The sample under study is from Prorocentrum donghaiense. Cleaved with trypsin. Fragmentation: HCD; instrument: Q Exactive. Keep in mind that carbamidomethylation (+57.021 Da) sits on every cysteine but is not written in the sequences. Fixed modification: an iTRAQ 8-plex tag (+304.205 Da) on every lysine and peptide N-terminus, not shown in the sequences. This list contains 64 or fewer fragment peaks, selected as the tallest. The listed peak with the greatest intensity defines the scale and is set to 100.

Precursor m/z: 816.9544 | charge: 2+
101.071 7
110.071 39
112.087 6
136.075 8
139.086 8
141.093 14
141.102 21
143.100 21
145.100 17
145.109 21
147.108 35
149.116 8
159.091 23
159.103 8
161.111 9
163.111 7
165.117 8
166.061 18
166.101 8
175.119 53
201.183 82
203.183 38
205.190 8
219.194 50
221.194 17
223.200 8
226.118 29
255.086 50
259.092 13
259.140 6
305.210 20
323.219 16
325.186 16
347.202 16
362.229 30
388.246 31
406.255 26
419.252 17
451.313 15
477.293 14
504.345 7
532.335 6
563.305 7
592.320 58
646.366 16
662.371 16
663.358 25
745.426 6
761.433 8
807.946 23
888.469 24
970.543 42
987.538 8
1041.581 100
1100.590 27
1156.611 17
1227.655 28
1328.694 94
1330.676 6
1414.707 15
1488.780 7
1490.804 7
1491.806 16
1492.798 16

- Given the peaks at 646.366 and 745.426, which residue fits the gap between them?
  The spacing of 99.060 matches valine (V), whose residue mass is 99.068.

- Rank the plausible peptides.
  TADAPQVWLATR (prob. 0.99)

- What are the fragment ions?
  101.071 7 Q immonium
110.071 39 n/a
112.087 6 R-NH3 immonium
136.075 8 n/a
139.086 8 n/a
141.093 14 n/a
141.102 21 n/a
143.100 21 n/a
145.100 17 n/a
145.109 21 n/a
147.108 35 n/a
149.116 8 n/a
159.091 23 W immonium
159.103 8 n/a
161.111 9 n/a
163.111 7 n/a
165.117 8 n/a
166.061 18 n/a
166.101 8 n/a
175.119 53 y1
201.183 82 n/a
203.183 38 n/a
205.190 8 n/a
219.194 50 n/a
221.194 17 n/a
223.200 8 n/a
226.118 29 n/a
255.086 50 n/a
259.092 13 n/a
259.140 6 y2-NH3
305.210 20 tag ion
323.219 16 n/a
325.186 16 internal PQV
347.202 16 y3
362.229 30 n/a
388.246 31 n/a
406.255 26 b1
419.252 17 n/a
451.313 15 n/a
477.293 14 b2
504.345 7 n/a
532.335 6 n/a
563.305 7 n/a
592.320 58 b3
646.366 16 y5
662.371 16 n/a
663.358 25 b4
745.426 6 y6
761.433 8 n/a
807.946 23 precursor-H2O++
888.469 24 b6
970.543 42 y8
987.538 8 b7
1041.581 100 y9
1100.590 27 n/a
1156.611 17 y10
1227.655 28 y11
1328.694 94 n/a
1330.676 6 n/a
1414.707 15 n/a
1488.780 7 n/a
1490.804 7 n/a
1491.806 16 n/a
1492.798 16 n/a

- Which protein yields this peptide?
  Uncharacterized protein (PCOR1329_LOCUS63255, A0ABN9W3Y1, Prorocentrum cordatum), residues 12126 to 12137 (not unique: other genes encoding it, 1).